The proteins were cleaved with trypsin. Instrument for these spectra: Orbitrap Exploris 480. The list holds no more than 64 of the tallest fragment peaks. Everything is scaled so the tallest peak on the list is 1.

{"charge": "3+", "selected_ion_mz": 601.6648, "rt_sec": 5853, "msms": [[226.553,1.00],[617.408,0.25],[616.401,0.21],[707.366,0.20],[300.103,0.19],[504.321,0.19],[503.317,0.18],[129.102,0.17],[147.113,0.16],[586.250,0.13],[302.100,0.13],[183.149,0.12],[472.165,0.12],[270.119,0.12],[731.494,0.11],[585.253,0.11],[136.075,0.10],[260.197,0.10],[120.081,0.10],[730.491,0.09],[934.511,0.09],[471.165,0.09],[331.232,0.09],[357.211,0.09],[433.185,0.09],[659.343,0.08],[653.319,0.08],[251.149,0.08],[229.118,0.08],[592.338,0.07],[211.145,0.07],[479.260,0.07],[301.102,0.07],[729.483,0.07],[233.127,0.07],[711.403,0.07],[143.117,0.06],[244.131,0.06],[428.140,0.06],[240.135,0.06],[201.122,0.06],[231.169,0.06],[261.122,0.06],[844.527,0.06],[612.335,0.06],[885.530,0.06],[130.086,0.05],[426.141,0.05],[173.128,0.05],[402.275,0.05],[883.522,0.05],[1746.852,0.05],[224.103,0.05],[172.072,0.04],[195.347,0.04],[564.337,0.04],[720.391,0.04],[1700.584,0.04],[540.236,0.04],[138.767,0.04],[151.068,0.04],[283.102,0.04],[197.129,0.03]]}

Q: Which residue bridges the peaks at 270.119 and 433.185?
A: The interval measures 163.066 and matches tyrosine (Y), residue mass 163.063.

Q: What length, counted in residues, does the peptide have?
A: A total of 15 residues.

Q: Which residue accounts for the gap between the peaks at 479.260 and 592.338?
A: The separation is 113.078, consistent with leucine or isoleucine (L/I) at residue mass 113.084.

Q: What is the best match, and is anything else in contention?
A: HLDLIDLNPILIYHN, 0.99

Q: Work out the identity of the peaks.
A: 136.075: imm(Y), 240.135: b4++, 251.149: b2, 270.119: y2, 433.185: y3, 479.260: b4, 592.338: b5, 659.343: y5, 707.366: b6, 934.511: b8

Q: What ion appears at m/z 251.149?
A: The identity of the m/z 251.149 peak is b2: the first 2 residues (HL), charge 1+.

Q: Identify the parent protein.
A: Uncharacterized protein (Ferpe_0079, H9U9P8), residues 282 to 296.